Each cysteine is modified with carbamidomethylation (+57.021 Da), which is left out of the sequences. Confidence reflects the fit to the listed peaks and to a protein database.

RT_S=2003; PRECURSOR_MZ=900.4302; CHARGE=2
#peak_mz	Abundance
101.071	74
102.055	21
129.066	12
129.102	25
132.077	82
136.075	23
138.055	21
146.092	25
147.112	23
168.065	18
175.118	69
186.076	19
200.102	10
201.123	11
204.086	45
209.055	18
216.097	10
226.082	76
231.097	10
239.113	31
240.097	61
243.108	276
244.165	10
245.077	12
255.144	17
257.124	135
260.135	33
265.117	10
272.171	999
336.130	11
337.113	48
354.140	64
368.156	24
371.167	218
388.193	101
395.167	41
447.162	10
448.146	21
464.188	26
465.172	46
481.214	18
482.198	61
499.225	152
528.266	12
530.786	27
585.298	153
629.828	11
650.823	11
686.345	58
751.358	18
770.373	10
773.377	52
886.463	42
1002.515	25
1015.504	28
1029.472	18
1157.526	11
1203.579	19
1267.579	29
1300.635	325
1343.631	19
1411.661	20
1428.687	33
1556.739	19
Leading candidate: NQQQPSTELSTPTDPR selected as M+1
Reliability: 0.90
Formula: C73H119N23O30 | Theoretical neutral mass: 1797.8493 Da | Explained intensity: 75% | Organism: Homo sapiens | Order not fixed by the main ion series: N1-Q2, S6-T7, P12-D14
Identified fragments:
  272.171 y2+
  1300.635 y12+
  243.108 b2+
  371.167 b3+
  585.298 y5+
  499.225 b4+
  257.124 int(QQ)
  226.082 b2-NH3+
  101.071 imm. Q
  175.118 y1+
  354.140 b3-NH3+
  482.198 b4-NH3+
  686.345 y6+
  773.377 y7+
  886.463 y8+
  1428.687 y13+
  1015.504 y9+
  102.055 imm. E
  1411.661 y13-NH3+
  1203.579 y11+
  1556.739 y14+
  481.214 b4-H2O+
  255.144 y2-NH3+
  528.266 int(PSTEL)
  201.123 int(LS)
  650.823 y12++
  770.373 y14-NH3++
  231.097 int(TE)

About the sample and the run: Derived from Homo sapiens. Sample conditions: method: strong cation exchange fractionation; extract: strong cation exchange peptide fraction; fraction: SCX fraction 2. The proteins underwent trypsin digestion. Spectra were acquired by HCD fragmentation.